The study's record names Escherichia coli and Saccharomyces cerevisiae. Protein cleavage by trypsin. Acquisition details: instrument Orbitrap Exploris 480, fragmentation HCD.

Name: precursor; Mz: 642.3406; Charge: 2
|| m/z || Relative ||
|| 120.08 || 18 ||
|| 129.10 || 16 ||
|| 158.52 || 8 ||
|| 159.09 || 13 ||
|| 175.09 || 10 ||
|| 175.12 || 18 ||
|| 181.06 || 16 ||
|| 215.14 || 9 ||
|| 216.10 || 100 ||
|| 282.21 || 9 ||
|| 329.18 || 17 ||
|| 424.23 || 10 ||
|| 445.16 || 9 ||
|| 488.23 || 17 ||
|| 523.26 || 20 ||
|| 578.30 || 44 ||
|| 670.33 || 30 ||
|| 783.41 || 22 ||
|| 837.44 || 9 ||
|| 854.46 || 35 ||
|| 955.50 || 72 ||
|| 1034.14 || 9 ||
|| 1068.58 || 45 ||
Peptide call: SQLTALFGQYR - 0.99
Mods: none
Molecular formula: C58H90N16O17
Monoisotopic mass: 1282.6670 Da
Mass error: -0.3 ppm
Matched intensity: 71%
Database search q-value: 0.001
Protein's organism: Escherichia coli
Measured neutral mass: 1282.667 Da
Specificity: one end was not made by the enzyme
Ion assignments:
m/z 120.08: F immonium
m/z 175.12: y1
m/z 215.14: int. LT
m/z 216.10: b2
m/z 329.18: b3
m/z 523.26: y4
m/z 670.33: y5
m/z 783.41: y6
m/z 837.44: y7-NH3
m/z 854.46: y7
m/z 955.50: y8
m/z 1068.58: y9